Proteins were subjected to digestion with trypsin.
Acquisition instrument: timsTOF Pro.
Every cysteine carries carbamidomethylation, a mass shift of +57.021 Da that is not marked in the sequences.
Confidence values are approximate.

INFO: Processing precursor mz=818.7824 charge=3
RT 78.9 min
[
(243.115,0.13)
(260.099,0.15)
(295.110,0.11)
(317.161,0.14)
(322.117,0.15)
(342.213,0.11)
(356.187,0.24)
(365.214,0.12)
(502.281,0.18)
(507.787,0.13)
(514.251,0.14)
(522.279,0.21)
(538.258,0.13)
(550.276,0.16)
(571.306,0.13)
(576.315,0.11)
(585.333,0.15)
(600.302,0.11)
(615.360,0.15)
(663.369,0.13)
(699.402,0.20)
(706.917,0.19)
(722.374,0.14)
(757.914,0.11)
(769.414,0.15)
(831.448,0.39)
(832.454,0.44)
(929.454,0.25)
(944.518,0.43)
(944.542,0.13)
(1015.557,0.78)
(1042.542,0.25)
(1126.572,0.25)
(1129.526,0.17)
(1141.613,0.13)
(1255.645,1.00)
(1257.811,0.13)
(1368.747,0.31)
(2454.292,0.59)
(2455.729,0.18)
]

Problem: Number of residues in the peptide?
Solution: A total of 24 residues.

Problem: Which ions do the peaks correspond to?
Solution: {"y3": 365.214, "y4": 502.281, "y5": 615.360, "y7": 831.448, "y8": 944.518, "y9": 1015.557, "b7": 699.402, "b9": 929.454, "b10": 1042.542, "b11": 1141.613, "b11++": 571.306, "b13": 1255.645, "b14": 1368.747}

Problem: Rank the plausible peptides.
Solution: GEAISKIDDLVGGLAALSELHAFK (0.99)

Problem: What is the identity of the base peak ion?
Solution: Peak at m/z 1255.645, assigned b13: the first 13 residues (GEAISKIDDLVGG), charge 1+.